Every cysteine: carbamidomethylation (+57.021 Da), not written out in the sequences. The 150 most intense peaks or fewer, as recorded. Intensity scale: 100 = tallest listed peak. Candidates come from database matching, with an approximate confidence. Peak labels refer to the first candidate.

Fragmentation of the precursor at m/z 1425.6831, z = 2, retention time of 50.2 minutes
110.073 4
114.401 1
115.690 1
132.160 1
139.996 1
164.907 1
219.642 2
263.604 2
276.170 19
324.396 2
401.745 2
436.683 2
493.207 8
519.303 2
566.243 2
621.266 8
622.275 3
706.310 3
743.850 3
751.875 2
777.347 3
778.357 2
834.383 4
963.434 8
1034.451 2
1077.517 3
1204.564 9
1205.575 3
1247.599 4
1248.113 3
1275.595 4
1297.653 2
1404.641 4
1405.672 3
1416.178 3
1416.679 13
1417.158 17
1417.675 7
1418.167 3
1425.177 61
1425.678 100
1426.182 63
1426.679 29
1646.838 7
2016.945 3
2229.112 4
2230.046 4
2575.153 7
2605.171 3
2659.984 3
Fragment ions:
  276.170 y2 +TR
  706.310 y6
  777.347 y7 +A
  1034.451 y9 +QE
  1204.564 y11 +GL
  1275.595 y12 +A
  1404.641 y13 +E
  2229.112 y21
  1247.599 y23^2 +HQ
  1646.838 b15
  1416.679 parent-H2O^2
  110.073 imm H
  778.357 y7 M+1
  1205.575 y11 M+1
Sequences that fit:
1. EQVHQGGVELQQLEAGLQEAGEEDTR, good
Intensity explained: 18%
Protein match: Kinetochore protein Spc24 (SPC24, Q8NBT2)
Location: 71-96

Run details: The sample originates from Homo sapiens. Digest: trypsin. The spectra were recorded with HCD fragmentation.